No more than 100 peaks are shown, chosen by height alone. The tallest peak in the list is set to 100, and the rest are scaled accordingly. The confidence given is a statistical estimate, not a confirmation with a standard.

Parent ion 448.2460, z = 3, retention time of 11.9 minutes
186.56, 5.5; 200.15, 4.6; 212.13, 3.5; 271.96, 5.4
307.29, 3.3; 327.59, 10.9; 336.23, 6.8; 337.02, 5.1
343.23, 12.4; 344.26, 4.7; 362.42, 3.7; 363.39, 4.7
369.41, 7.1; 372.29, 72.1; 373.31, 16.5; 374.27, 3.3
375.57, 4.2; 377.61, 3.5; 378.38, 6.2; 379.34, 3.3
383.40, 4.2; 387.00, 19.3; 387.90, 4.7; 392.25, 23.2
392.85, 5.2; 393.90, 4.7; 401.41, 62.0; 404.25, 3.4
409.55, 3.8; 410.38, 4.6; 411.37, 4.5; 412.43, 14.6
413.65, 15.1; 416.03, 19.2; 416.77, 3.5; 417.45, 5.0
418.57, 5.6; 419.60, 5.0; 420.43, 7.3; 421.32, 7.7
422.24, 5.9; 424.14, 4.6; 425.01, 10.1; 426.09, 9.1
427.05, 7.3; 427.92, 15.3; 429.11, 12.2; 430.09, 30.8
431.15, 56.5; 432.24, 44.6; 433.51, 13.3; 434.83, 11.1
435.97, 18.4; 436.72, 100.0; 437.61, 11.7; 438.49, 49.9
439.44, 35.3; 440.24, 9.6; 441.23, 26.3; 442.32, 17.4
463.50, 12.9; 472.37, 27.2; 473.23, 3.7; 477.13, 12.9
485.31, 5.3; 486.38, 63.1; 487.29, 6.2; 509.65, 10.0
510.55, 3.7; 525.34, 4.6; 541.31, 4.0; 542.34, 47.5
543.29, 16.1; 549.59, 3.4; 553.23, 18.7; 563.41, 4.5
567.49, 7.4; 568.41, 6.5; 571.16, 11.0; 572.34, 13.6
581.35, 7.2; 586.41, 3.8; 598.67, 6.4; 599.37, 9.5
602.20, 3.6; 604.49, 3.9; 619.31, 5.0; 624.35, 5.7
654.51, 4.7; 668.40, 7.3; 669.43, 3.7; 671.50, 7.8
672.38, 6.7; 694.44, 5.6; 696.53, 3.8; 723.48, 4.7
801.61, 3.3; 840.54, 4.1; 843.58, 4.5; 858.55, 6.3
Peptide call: AKLEETEGIPQK (99%)
Theoretical neutral mass: 1341.7140 Da; Precursor mass error: +1.6 ppm; Intensity explained: 31%; Backbone bonds with an ion: 6 of 11; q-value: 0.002; Precursor neutral mass: 1341.716 Da; Stretches of unproven order: A1-K2, L3-E5, P10-K12
Explained peaks: [(200.15, "b2"), (372.29, "y3"), (373.31, "y3 isotope"), (387.00, "y7++"), (392.25, "b7-H2O++"), (401.41, "b7++"), (430.09, "b8++"), (485.31, "y4"), (486.38, "b9++"), (542.34, "y5"), (543.29, "y5 isotope"), (571.16, "b5"), (572.34, "y10++"), (671.50, "y6"), (858.55, "b8")]

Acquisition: organism=Leishmania infantum. Sample conditions: material: promastigote cells; genotype: 3xmyc-mCherry::SKP1 tagged; treatment: anti-myc pull-down, bait SKP1; extract: anti-myc immunoprecipitate, on-bead tryptic digest. Peptides were produced with trypsin as the protease. Spectra were acquired by CID fragmentation; the instrument was LTQ Orbitrap Velos. Fragment m/z values are accurate only to about 0.5.